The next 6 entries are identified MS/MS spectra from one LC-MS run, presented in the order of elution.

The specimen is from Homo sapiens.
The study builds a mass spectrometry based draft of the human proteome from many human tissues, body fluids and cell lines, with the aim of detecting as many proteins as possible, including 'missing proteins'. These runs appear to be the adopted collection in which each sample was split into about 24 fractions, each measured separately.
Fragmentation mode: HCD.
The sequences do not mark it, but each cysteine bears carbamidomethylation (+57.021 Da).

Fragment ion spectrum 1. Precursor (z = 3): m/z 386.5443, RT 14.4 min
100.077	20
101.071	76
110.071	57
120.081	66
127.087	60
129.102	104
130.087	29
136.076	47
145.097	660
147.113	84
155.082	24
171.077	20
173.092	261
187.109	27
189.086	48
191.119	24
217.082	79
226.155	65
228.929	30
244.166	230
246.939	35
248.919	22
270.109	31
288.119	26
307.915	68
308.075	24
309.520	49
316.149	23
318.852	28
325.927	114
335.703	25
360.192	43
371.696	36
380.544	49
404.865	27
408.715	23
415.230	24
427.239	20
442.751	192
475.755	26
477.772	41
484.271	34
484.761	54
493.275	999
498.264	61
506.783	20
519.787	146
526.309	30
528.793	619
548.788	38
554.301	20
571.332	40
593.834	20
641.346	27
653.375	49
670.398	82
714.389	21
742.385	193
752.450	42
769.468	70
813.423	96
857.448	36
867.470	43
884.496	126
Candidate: TATDVVRGNPK (very high, 99%)
Mods: none; Precursor mass error: -7.7 ppm; Protein's organism: Homo sapiens
Fragment assignments: 493.28 y9^2, 145.10 a2, 528.79 y10^2, 173.09 b2, 244.17 y2, 442.75 y8^2, 519.79 y10-H2O^2, 884.50 y8, 129.10 y1-H2O, 147.11 y1, 670.40 y6, 217.08 int. TD, 769.47 y7, 226.16 y2-H2O, 484.76 y9-NH3^2, 653.38 y6-NH3, 380.54 p-H2O^3, 189.09 int. TD-CO, 867.47 y8-NH3, 571.33 y5, 484.27 y9-H2O^2, 270.11 int. ATD-H2O, 130.09 y1-NH3, 288.12 int. ATD, 335.70 y6^2, 155.08 b2-H2O, 415.23 y4, 316.15 int. TDV, 427.24 int. VRGN, 554.30 y5-NH3

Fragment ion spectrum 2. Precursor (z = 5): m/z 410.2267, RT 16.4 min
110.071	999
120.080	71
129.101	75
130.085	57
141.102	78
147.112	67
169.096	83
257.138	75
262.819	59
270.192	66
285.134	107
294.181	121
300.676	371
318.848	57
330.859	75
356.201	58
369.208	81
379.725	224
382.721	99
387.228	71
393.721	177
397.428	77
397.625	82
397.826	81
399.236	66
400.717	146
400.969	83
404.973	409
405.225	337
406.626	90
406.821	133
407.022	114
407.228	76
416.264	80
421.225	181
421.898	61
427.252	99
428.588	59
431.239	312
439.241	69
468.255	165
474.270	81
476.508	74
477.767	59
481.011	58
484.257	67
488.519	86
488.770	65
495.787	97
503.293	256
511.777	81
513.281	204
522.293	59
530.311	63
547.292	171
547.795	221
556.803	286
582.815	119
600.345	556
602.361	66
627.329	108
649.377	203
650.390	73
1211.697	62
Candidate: PIRPGQHPAASPTHPSAIRG (very high, 99%)
Mods: none; Precursor mass error: +4.9 ppm; Protein's organism: Homo sapiens
Fragment assignments: 110.07 Imm-H, 600.35 y6, 300.68 y6^2, 556.80 b11^2, 503.29 y5, 547.80 b11-H2O^2, 513.28 b10^2, 649.38 b6, 421.23 y13^3, 393.72 b7^2, 547.29 y11^2, 468.26 y9^2, 406.82 p-NH3^5, 582.82 y12^2, 407.02 p-NH3^5 M+1, 406.63 p-H2O^5, 169.10 int. PA, 511.78 y10^2, 369.21 y7^2, 416.26 y4, 141.10 int. PA-CO, 439.24 int. RPGQ, 270.19 int. IR, 399.24 y4-NH3, 477.77 b9^2, 262.82 b7^3, 318.85 b9^3

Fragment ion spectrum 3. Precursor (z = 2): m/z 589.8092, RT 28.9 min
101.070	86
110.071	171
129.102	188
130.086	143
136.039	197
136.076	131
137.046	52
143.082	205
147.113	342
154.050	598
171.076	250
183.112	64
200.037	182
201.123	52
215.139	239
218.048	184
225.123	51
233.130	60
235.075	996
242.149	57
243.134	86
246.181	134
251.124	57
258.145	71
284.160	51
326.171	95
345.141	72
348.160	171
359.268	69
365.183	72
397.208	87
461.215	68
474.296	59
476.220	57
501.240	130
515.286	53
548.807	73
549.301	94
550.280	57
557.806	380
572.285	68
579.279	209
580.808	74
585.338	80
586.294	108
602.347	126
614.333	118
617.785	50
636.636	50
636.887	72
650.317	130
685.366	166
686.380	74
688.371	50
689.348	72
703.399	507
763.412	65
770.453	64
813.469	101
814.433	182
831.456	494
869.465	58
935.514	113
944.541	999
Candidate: SM(ox)LQTQDLVK (very high, 99%)
Mods: oxidation on M2; Precursor mass error: +2.2 ppm; Protein's organism: Homo sapiens
Fragment assignments: 944.54 y8, 235.08 b2, 703.40 y6, 831.46 y7, 557.81 p-CH4SO^2, 147.11 y1, 171.08 b2-CH4SO, 129.10 y1-H2O, 814.43 y7-NH3, 348.16 b3, 130.09 y1-NH3, 246.18 y2, 602.35 y5, 101.07 Imm-Q, 686.38 y6-NH3, 580.81 p-H2O^2, 345.14 int. TQD, 359.27 y3, 474.30 y4, 476.22 b4, 242.15 int. LQ, 284.16 b3-CH4SO

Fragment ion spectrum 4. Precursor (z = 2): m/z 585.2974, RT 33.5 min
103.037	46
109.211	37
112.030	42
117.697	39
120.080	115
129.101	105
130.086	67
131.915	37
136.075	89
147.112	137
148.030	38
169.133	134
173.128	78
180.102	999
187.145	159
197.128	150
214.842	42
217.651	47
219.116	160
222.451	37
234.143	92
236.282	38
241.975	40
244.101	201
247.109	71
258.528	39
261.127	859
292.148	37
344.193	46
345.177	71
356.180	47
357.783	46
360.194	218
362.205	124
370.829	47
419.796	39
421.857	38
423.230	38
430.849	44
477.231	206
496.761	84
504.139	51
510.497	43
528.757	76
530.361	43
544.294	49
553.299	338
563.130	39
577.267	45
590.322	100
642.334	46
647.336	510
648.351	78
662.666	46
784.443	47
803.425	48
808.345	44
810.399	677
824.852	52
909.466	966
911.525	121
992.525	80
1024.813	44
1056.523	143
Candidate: LM(ox)VYGLDQSK (very high, 99%)
Mods: oxidation on M2; Precursor mass error: +0.4 ppm; Protein's organism: Homo sapiens
Fragment assignments: 909.47 y8, 261.13 b2, 810.40 y7, 647.34 y6, 553.30 p-CH4SO^2, 360.19 b3, 477.23 y4, 219.12 int. M(ox)V-CO, 197.13 b2-CH4SO, 1056.52 y9, 147.11 y1, 362.21 y3, 129.10 y1-H2O, 590.32 y5, 234.14 y2, 136.08 Imm-Y, 528.76 y9^2, 345.18 y3-NH3, 247.11 int. M(ox)V, 130.09 y1-NH3, 344.19 y3-H2O

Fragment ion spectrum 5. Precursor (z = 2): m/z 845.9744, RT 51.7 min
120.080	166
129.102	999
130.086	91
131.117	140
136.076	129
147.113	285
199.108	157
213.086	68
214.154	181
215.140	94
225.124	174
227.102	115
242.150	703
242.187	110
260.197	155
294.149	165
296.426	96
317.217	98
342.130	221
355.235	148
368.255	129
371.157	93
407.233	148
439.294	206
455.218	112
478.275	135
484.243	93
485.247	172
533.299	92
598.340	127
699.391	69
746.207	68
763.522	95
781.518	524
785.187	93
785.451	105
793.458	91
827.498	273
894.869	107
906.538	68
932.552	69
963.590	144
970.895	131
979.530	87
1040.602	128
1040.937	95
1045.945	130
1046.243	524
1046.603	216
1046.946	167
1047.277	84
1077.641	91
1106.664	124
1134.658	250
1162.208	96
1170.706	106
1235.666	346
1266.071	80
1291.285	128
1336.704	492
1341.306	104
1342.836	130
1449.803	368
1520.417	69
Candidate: LQLTTGNGLFLSEGLK (very high, 99%)
Mods: none; Precursor mass error: +2.4 ppm; Protein's organism: Homo sapiens
Fragment assignments: 129.10 y1-H2O, 242.15 b2, 1336.70 y13, 1449.80 y14, 1235.67 y12, 147.11 y1, 214.15 a2, 225.12 b2-NH3, 120.08 Imm-F, 260.20 y2, 355.24 b3, 242.19 y2-H2O, 317.22 y3, 533.30 y5, 793.46 y7, 130.09 y1-NH3, 906.54 y8

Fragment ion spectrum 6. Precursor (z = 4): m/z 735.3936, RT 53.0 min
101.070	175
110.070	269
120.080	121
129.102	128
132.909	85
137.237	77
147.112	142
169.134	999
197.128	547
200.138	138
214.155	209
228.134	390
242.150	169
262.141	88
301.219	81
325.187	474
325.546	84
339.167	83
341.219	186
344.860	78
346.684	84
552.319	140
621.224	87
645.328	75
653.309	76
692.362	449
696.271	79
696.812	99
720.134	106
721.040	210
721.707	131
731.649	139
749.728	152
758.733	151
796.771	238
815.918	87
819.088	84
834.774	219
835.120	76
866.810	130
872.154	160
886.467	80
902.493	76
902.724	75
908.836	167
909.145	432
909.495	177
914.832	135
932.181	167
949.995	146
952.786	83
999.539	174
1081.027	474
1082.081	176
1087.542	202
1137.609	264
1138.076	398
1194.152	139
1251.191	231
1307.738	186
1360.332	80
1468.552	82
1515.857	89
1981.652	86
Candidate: PVQLNLLYVQARDDILNGSHPVSFDK (high, 90%)
Mods: none; Precursor mass error: +3.5 ppm; Protein's organism: Homo sapiens
Fragment assignments: 169.13 a2, 197.13 b2, 325.19 b3, 1081.03 y19^2, 692.36 y6, 110.07 Imm-H, 721.04 y19^3, 341.22 int. VQL, 101.07 Imm-Q, 749.73 b20^3, 758.73 y20^3, 147.11 y1, 552.32 b5, 129.10 y1-H2O, 120.08 Imm-F, 262.14 y2, 346.68 y6^2